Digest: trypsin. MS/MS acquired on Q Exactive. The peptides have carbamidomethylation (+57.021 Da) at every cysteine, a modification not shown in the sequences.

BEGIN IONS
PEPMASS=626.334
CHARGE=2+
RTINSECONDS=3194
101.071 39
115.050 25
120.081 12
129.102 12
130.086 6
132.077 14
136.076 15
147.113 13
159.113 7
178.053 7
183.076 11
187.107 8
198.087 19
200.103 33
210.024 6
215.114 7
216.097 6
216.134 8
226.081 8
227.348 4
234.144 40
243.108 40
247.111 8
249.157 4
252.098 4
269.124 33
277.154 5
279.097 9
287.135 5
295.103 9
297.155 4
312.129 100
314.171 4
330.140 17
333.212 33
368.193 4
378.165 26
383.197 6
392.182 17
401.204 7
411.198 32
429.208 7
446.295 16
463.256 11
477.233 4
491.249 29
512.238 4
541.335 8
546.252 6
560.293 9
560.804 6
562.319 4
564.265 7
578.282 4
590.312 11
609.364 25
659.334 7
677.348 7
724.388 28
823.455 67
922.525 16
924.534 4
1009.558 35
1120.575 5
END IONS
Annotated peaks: 312.129 b3-H2O | 823.455 y7 | 234.144 y2 | 243.108 b2 | 101.071 immonium Q | 1009.558 y9 | 333.212 y3 | 411.198 b4-H2O | 491.249 internal VDYL | 724.388 y6 | 378.165 internal VDY | 609.364 y5 | 115.050 b1 | 198.087 internal QS-H2O | 392.182 internal DYL | 330.140 b3 | 446.295 y4 | 922.525 y8 | 136.076 immonium Y | 147.113 y1 | 129.102 y1-H2O | 463.256 internal YLVS | 279.097 internal DY | 187.107 internal SV | 216.134 y2-H2O | 226.081 b2-NH3 | 401.204 internal SVVD | 215.114 a2 | 429.208 b4 | 159.113 internal SV-CO | 216.097 internal QS | 130.086 y1-NH3 | 277.154 internal YL | 1120.575 y10-NH3 | 477.233 internal VVDY | 314.171 internal VVD | 249.157 internal YL-CO
Shortlist:
1) [Carbamyl]-AQSVVDYLVSK	90%
PTMs: carbamylation on the N-terminus
Elemental formula: C55H90N14O19
Theoretical neutral mass: 1250.6507 Da
Matched intensity: 76%
Backbone bonds with an ion: 10 of 10
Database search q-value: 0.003
Measured neutral mass: 1250.653 Da
Order not fixed by the main ion series: none